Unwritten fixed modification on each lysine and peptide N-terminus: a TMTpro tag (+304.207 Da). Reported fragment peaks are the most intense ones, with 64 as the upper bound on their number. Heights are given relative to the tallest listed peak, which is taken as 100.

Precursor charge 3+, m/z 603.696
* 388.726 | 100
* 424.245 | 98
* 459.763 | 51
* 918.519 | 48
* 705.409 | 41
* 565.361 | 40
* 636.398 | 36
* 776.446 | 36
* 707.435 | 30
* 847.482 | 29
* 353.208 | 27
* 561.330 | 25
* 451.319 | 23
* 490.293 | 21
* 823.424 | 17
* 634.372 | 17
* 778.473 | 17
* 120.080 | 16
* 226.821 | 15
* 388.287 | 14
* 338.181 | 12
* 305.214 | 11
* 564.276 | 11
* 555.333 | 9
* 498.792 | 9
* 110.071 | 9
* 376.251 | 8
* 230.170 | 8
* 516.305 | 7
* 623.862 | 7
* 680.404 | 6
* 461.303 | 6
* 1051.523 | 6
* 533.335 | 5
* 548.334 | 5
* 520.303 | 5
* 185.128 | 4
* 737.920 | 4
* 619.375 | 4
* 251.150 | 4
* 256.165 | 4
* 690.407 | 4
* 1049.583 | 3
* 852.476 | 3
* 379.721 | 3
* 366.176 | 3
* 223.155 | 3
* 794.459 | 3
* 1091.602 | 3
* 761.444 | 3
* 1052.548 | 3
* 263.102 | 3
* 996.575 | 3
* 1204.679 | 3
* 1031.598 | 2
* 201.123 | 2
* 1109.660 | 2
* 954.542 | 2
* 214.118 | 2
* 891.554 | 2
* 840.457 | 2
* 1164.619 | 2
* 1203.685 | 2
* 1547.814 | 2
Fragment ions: {"internal AAA": 214.118, "internal AAL": 256.165, "cleaved tag": 305.214, "y1": 451.319, "y2-NH3": 548.334, "y2": 565.361, "y3-NH3": 619.375, "b3": 634.372, "y3": 636.398, "y4-NH3": 690.407, "b4": 705.409, "y4": 707.435, "y5-NH3": 761.444, "b5": 776.446, "y5": 778.473, "b6": 847.482, "y6": 891.554, "b7": 918.519, "b8": 1031.598}
Proposed sequence: TLDAAAALAAANK
Probability: 99%
Modified residues: only the fixed ones
Molecular formula: C67[13C]14H139N17[15N]4O24
Theoretical neutral mass: 1808.0653 Da
Order taken from the database: T1-D3
Further peaks fit a co-eluting peptide: ANAFDIDLHIKPEYR/4 at m/z 603.34, with y2 338.181, b2 490.293, b3 561.330, y4 564.276, b5 823.424, y5 996.575, y6 1109.660, b8 1164.619

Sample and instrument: The peptides come from proteins digested with trypsin. Data were collected on Orbitrap Fusion Lumos.